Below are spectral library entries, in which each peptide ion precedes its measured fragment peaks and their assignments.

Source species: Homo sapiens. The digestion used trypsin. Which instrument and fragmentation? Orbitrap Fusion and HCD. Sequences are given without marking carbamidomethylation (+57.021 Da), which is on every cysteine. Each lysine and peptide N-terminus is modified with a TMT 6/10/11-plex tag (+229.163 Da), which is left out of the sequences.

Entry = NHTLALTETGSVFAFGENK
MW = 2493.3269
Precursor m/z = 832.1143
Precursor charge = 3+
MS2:
120.0803=44 immonium F
219.1126=8 int(FA)
226.2799=15
228.0976=9
230.1695=68 cleaved tag
231.0977=11 int(TE)
248.1805=14
282.6574=12 b3-H2O++
291.6624=29 b3++
339.1989=14 b4-H2O++
348.2034=42 b4++
376.2741=31 y1
383.7227=100 b5++
440.2643=34 b6++
481.2714=19 b2
481.7832=62 b7-H2O++
490.3175=40 y2
490.7885=21 b7++
491.3088=10
538.2921=9
546.3033=31 b8-H2O++
555.3093=30 b8++
582.3187=18 b3
596.8306=23 b9-H2O++
605.8318=16 b9++
619.3619=17 y3
625.3353=15 b10-H2O++
659.8445=14
668.8542=38 b11-H2O++
676.3808=82 y4
695.4005=39 b4
766.4390=58 b5
823.4483=58 y5
879.5222=44 b6
894.4854=39 y6
962.5691=12
980.5623=10 b7
1041.5524=39 y7
1109.6077=10 b8
1336.6960=8 b11-H2O
Probability: 99%